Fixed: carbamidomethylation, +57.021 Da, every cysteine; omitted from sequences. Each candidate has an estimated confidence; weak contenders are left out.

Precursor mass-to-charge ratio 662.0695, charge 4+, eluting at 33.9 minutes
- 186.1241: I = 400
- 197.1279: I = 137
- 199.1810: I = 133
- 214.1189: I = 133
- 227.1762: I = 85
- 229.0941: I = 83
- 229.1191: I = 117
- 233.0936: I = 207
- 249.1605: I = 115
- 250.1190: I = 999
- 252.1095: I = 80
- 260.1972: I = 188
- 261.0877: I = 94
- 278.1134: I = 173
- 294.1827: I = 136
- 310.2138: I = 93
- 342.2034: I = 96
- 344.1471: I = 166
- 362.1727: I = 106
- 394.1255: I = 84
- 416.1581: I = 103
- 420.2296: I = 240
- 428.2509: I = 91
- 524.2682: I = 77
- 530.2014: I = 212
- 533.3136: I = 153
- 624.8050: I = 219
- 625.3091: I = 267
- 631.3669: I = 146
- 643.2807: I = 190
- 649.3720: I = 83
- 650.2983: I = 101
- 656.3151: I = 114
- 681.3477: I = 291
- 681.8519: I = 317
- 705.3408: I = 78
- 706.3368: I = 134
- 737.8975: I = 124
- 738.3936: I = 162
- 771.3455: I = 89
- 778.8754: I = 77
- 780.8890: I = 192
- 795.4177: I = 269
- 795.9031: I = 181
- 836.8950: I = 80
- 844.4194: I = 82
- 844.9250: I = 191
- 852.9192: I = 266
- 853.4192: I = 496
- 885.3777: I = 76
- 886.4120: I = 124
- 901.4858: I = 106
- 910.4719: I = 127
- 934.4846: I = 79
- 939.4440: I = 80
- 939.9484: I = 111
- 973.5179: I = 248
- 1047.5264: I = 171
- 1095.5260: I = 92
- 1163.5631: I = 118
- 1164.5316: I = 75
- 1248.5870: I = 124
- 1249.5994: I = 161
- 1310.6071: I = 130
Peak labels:
mz,ion
294.18,y2
631.37,y5
973.52,y8
416.16,b3
530.20,b4
643.28,b5
771.35,b6
885.38,b7
261.09,b2-H2O
Possible sequences:
  DYHNIQNNFNANNIDNISHIFK, probability 90%
Modifications: none; Calculated monoisotopic mass: 2644.2419 Da; Matched intensity: 12%; Cleavages seen: 8 of 21; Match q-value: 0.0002; Measured neutral mass: 2644.249 Da; Stretches of unproven order: D1-H3, N8-I14, D15-I17, S18-I20, F21-K22
Another precursor seems to contribute: NYDDLLSNHDYVICLK, 3+, precursor 661.32. Ions: y2 260.20, b2 278.11, y3 420.23, y4 533.31, y7 910.47, y8 1047.53

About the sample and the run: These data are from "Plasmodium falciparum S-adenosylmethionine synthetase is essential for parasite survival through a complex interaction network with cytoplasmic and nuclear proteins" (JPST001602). Sample conditions: organism: Plasmodium falciparum; strain: NF54; extract: streptavidin pull-down of biotinylated proteins; method: nanoLC-MS/MS Orbitrap Exploris 480 DDA positive mode. Peptides were produced with trypsin as the protease. Fragmentation = HCD.